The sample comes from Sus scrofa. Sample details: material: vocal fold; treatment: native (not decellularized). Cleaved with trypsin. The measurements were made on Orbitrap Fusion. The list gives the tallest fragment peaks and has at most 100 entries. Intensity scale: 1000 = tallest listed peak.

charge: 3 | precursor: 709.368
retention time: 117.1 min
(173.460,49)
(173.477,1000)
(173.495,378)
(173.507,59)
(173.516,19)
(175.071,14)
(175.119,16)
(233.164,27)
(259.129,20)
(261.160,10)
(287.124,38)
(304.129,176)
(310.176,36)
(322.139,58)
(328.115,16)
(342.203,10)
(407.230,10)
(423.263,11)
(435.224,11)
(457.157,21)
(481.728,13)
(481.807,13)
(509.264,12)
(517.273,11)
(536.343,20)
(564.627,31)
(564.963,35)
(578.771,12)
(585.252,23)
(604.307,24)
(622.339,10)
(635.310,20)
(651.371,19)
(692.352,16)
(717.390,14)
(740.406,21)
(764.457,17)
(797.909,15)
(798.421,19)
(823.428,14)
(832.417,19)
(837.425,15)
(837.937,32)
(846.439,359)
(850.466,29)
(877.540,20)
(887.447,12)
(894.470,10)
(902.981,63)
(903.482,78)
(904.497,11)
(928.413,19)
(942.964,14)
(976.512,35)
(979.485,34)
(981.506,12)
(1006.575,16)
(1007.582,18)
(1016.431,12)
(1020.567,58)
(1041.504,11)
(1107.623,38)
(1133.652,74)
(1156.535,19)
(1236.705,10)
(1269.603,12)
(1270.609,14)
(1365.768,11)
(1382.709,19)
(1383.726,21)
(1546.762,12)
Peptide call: SSFLPDDEKTELLDLLYK, 99%
Modified residues: none
Theoretical neutral mass: 2125.0831 Da
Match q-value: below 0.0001
Residues whose order the peaks leave open: D7-K9, Y17-K18
What each peak is: 846.439 [y14²⁺]; 304.129 [b3-H2O]; 903.482 [y15²⁺ M+1]; 902.981 [y15²⁺]; 322.139 [b3]; 1107.623 [y9]; 310.176 [y2]; 976.512 [y16²⁺]; 837.937 [y14-NH3²⁺]; 585.252 [int. PDDEK]; 457.157 [int. PDDE]; 740.406 [y12²⁺]; 536.343 [y4]; 877.540 [y7]; 651.371 [y5]; 1007.582 [y8 M+1]; 764.457 [y6]; 1006.575 [y8]; 328.115 [int. PDD]; 837.425 [y14-H2O²⁺]; 797.909 [y13²⁺]; 175.071 [b2]; 435.224 [b4]; 423.263 [y3]; 894.470 [y15-NH3²⁺]; 407.230 [a4]; 342.203 [int. LLD]